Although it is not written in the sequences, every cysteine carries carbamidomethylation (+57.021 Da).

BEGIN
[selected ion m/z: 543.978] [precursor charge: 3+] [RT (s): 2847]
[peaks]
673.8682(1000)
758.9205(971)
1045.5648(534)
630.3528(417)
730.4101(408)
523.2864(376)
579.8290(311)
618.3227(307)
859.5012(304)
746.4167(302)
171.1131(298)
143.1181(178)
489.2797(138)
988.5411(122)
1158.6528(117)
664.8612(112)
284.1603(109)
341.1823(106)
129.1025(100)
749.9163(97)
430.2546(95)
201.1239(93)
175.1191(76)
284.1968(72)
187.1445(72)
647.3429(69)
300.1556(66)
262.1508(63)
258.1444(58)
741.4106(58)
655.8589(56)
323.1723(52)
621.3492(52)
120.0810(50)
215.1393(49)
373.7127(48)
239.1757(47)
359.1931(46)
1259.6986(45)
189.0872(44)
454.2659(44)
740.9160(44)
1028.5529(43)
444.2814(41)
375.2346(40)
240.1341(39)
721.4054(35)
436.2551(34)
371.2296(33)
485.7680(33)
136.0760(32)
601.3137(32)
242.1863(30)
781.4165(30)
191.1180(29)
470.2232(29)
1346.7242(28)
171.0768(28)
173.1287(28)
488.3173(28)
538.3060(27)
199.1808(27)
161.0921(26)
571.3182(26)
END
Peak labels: 673.8682 is y(12)++, 758.9205 is y(14)++, 1045.5648 is y(9), 630.3528 is y(11)++, 730.4101 is y(13)++, 523.2864 is y(9)++, 579.8290 is y(10)++, 618.3227 is y(5), 859.5012 is y(7), 746.4167 is y(6), 171.1131 is b(2), 143.1181 is a(2), 489.2797 is y(4), 988.5411 is y(8), 1158.6528 is y(10), 664.8612 is y(12)-H2O++, 749.9163 is y(14)-H2O++, 430.2546 is y(7)++, 201.1239 is internal-LS, 175.1191 is y(1), 284.1968 is b(3), 187.1445 is internal-TL-CO, 300.1556 is internal-LGE, 262.1508 is y(2), 258.1444 is internal-KQ(deam), 621.3492 is y(11)-H2O++, 215.1393 is internal-TL, 373.7127 is y(6)++, 359.1931 is internal-GLST, 1259.6986 is y(11), 189.0872 is internal-ST, 454.2659 is b(5)-H2O, 375.2346 is y(3), 721.4054 is y(13)-H2O++, 371.2296 is b(4), 485.7680 is y(8)-H2O++, 242.1863 is internal-LK, 1346.7242 is y(12), 171.0768 is internal-ST-H2O, 173.1287 is internal-LS-CO, 538.3060 is precursor-NH3+++, 161.0921 is internal-ST-CO
Peptide candidates:
1. LGLSTLGELKQ(deam)NLSR, probability 0.98
Mods: deamidation on Q11
Elemental formula: C70H124N20O24
Calculated monoisotopic mass: 1628.9097 Da
Backbone bonds with an ion: 14 of 14
From protein: Tumor protein D54 (TPD52L2, O43399)
Organism: Homo sapiens
Neutral mass: 1628.912 Da
Residues whose order the peaks leave open: none

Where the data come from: The sample was sourced from Homo sapiens. Digest: trypsin. Precursor fragmentation: HCD.